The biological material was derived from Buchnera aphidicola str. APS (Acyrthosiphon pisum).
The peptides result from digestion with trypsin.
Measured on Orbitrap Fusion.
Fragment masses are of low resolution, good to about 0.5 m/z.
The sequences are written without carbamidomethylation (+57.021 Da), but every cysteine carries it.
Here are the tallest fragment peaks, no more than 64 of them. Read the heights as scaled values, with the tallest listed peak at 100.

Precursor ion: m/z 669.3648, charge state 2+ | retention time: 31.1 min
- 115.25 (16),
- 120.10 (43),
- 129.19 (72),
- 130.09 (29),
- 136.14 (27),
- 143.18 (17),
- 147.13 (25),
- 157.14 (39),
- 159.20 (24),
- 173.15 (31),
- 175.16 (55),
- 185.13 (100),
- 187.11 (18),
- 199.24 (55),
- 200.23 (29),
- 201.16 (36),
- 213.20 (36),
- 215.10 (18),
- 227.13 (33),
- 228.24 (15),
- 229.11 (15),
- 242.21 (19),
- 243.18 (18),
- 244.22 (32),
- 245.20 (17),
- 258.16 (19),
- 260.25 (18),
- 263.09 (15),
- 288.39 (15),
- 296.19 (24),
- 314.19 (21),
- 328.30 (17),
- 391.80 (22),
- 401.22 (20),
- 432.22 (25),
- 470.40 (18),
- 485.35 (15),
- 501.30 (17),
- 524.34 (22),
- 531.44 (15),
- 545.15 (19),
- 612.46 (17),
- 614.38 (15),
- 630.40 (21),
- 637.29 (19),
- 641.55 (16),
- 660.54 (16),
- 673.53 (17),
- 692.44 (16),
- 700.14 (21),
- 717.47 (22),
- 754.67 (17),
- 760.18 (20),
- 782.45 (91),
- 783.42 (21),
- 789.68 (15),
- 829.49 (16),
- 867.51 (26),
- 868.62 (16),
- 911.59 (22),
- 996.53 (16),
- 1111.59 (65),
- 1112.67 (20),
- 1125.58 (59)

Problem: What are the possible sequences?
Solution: IISLEPFHPER, 99%

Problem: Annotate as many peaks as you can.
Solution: 120.10 (F immonium); 157.14 (y1-H2O+); 175.16 (y1+); 199.24 (a2+); 227.13 (b2+); 296.19 (b3-H2O+); 314.19 (b3+); 391.80 (y6++); 401.22 (y3+); 660.54 (prec-H2O++); 782.45 (y6+); 783.42 (y6+ iso1); 911.59 (y7+); 1111.59 (y9+); 1112.67 (y9+ iso1)

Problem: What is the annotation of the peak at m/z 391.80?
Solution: Assignment for m/z 391.80: y6++, i.e. the last 6 residues (PFHPER), charge 2+.

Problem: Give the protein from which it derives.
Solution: Signal recognition particle protein (ffh, P57473), residues 279 to 289.

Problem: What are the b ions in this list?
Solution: b2 and b3.

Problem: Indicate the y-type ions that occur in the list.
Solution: y1, y3, y6, y7 and y9.